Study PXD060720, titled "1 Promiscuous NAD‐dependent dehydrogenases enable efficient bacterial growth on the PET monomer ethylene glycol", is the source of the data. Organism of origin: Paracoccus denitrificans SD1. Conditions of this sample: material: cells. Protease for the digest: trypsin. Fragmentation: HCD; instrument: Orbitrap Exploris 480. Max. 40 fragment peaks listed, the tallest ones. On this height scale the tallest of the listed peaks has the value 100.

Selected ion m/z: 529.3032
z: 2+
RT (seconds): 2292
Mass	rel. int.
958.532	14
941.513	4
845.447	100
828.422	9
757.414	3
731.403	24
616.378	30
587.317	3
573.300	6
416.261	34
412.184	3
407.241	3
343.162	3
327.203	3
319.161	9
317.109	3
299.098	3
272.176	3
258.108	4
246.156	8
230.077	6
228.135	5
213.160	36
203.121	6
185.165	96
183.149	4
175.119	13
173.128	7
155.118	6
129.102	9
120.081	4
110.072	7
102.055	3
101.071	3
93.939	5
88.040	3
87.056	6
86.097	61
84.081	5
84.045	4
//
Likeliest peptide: VLNDSIGIAR, probability 0.99
Elemental formula: C45H80N14O15 | Calculated mass: 1056.5928 Da | Matched intensity: 83% | Cleavages seen: 7 of 9 | Organism: Paracoccus denitrificans | Residues whose order the peaks leave open: S5-I6, G7-I8
Peak identities: 86.10 (imm(L/I)); 87.06 (imm(N)); 88.04 (imm(D)); 175.12 (y1); 185.17 (a2); 213.16 (b2); 228.14 (internal LN); 230.08 (internal ND); 246.16 (y2); 299.10 (internal NDS-H2O); 317.11 (internal NDS); 327.20 (b3); 343.16 (internal LND); 416.26 (y4); 616.38 (y6); 731.40 (y7); 828.42 (y8-NH3); 845.45 (y8); 941.51 (y9-NH3); 958.53 (y9)